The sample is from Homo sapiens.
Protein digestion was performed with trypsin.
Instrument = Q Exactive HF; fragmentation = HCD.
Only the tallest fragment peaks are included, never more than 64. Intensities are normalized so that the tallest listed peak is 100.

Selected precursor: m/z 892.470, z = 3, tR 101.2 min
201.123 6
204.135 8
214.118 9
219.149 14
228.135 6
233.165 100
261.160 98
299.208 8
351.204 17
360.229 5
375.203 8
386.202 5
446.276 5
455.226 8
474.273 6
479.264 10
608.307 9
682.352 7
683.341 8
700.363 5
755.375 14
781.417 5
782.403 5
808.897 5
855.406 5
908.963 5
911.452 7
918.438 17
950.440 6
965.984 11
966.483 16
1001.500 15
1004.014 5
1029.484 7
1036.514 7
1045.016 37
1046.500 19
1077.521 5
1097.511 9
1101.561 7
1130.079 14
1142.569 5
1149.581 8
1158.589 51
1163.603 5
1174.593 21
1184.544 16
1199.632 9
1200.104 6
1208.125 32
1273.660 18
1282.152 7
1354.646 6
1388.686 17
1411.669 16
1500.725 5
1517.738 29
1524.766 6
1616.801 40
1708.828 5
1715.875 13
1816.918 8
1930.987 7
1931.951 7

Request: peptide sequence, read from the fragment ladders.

Precursor m/z 892.470, charge 3+, neutral mass 2674.388 Da.

y ions, from the C-terminus, starting at water plus a proton (19.018):
y2 204.135: +185.117 = maybe G + K; order not shown
y3 351.204: +147.069 = F
y4 479.264: +128.060 = Q
y5 608.307: +129.043 = E
y6 755.375: +147.068 = F
y7 918.438: +163.063 = Y
y8 1046.500: +128.062 = Q
y9 1174.593: +128.093 = K
y10 1273.660: +99.067 = V
y11 1388.686: +115.026 = D
y12 1517.738: +129.052 = E
y13 1616.801: +99.063 = V
y14 1715.875: +99.074 = V
y15 1816.918: +101.043 = T
Last y -> MH+ (whole peptide): 858.48 = a gap (residues unknown)

Here is the b series, read from the N-terminus and starting from a proton (1.007):
b2 261.160: +260.153 = maybe F + L/I; order not shown
b3 360.229: +99.069 = V
b 474.273: +114.044 = a mass that would fit N, or G + G

The complement of y 1816.918 lies 385.21 from b 474.273: a gap (residues unknown)

Result: [260.153 Da]V[114.044 Da][385.21 Da]TVVEDVKQYFEQF[185.117 Da], incomplete where a mass is shown.

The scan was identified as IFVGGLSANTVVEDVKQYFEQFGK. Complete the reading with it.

260.153 Da is IF, whose residues add up to 260.152.
114.044 Da is GG, whose residues add up to 114.043.
385.21 Da is LSAN, whose residues add up to 385.196.
185.117 Da is GK, whose residues add up to 185.116.
The peptide's calculated mass is 2674.364 Da.

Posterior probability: 99%
Marked peaks:
ion	m/z
int LS	201.123
y2	204.135
int VGG	214.118
int GGL	228.135
a2	233.165
b2	261.160
y3	351.204
b3	360.229
int LSAN	386.202
a5	446.276
b5	474.273
y4	479.264
y5	608.307
y6	755.375
y13²⁺	808.897
y15²⁺	908.963
y7	918.438
y16²⁺	965.984
y16²⁺ 13C	966.483
y17²⁺	1001.500
y8-NH3	1029.484
y18-NH3²⁺	1036.514
y18²⁺	1045.016
y8	1046.500
y19²⁺	1101.561
y20²⁺	1130.079
y21-H2O²⁺	1149.581
y21²⁺	1158.589
y9	1174.593
y22²⁺	1208.125
y10	1273.660
y11	1388.686
y12	1517.738
y13	1616.801
y14	1715.875
y15	1816.918